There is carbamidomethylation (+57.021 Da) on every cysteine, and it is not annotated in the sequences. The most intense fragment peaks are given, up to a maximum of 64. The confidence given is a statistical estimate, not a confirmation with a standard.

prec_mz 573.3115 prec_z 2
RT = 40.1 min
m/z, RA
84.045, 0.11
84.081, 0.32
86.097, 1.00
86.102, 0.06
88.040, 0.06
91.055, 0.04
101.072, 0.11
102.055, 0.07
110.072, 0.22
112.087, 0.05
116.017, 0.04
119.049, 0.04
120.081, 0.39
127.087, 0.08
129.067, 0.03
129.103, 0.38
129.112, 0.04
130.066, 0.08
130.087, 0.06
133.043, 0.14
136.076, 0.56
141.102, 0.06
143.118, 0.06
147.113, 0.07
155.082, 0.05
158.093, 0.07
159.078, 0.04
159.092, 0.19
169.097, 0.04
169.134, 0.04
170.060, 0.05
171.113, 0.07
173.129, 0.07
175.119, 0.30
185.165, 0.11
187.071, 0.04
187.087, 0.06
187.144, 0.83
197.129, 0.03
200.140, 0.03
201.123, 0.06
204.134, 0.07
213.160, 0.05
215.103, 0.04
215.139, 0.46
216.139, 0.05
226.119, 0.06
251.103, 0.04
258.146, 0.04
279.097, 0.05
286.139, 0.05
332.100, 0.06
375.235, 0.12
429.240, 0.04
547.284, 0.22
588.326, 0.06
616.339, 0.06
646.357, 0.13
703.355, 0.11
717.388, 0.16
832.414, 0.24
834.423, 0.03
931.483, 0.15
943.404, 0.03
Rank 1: TLVDAVGDVTR
Conf.: almost certain
Modifications: none
Chemical formula: C48H84N14O18
Monoisotopic mass: 1144.6088 Da
Precursor error: -0.3 ppm
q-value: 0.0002
Source protein: methylmalonate-semialdehyde dehydrogenase (CoA acylating) (RRG08_026724, A0AAE1CMR4)
Position in protein: 121-131
Measured neutral mass: 1144.608 Da
Order taken from the database: T1-L2, G7-D8, V9-T10
Fragment ions: Imm-L/I (86.097); a2 (187.144); b2 (215.139); y1 (175.119); y8 (832.414); y5 (547.284); y7 (717.388); y9 (931.483); y6 (646.357); y3 (375.235); internal LV-28 (185.165); internal AV (171.113); internal VT-28 (173.129); y1-17 (158.093); Imm-D (88.040); internal VT (201.123); internal AV-28 (143.118); internal VDA (286.139); internal LV (213.160); Imm-R-17 (112.087); internal DA-28 (159.078); internal VD (215.103); Imm-R (129.112); internal DA (187.071); b2-18 (197.129)

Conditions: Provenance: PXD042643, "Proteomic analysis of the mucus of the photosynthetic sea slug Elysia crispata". Organism(s): Elysia crispata. Conditions of this sample: material: mucus; time: adult. Proteins were digested with trypsin. Fragmentation was carried out by HCD, with Q Exactive as the instrument.